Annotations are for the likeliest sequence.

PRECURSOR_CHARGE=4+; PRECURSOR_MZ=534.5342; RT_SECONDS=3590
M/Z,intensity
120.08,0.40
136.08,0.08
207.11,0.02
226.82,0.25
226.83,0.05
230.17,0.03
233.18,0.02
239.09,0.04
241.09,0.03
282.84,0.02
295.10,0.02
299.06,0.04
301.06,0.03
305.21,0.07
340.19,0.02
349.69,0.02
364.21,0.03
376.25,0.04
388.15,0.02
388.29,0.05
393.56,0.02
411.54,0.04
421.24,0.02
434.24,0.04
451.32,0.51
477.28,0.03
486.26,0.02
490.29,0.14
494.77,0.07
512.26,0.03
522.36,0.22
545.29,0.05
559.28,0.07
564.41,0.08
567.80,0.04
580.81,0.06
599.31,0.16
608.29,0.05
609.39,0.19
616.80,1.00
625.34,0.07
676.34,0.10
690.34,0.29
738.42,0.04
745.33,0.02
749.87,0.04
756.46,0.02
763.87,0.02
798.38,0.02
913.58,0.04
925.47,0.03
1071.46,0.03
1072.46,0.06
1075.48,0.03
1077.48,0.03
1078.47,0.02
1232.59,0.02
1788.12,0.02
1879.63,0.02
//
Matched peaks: y1 +K[TMTpro] (451.32); y2 +A (522.36); y3 +S (609.39); y4 +F (756.46); b3 2+ +[TMTpro]-RHE (364.21); b5 2+ +FN (494.77); b6 2+ +E (559.28); b7 +D (1232.59); b7 2+ (616.80); b7 3+ (411.54); b8 2+ +F (690.34); b9 2+ +F (763.87); b5-NH3 2+ (486.26); b7-NH3 2+ (608.29); b10-H2O 2+ (798.38); immonium F (120.08); intact tag (305.21)
Sequences that fit:
1) [TMTpro]-RHEFNEDFFSAK[TMTpro]: 0.99
Modified residues: a TMTpro tag on the N-terminus and a TMTpro tag on K12; Molecular formula: C85[13C]14H145N21[15N]4O27; Monoisotopic mass: 2134.1093 Da; Error: -0.7 ppm; Share of listed intensity explained: 61%; Protein match: Putative cyclic beta-1,2-glucan modification protein (Bd1673, Q6MMF9); Measured neutral mass: 2134.108 Da

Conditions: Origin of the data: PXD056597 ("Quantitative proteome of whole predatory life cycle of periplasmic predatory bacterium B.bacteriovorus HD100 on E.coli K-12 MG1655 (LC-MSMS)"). This sample is of Bdellovibrio bacteriovorus HD100 origin. The sample: strain: HD100 and K-12 MG1655; material: cell pellet; genotype: wild type; medium: Ca/HEPES buffer. The protease used was trypsin. The mass spectrometer was Orbitrap Fusion Lumos.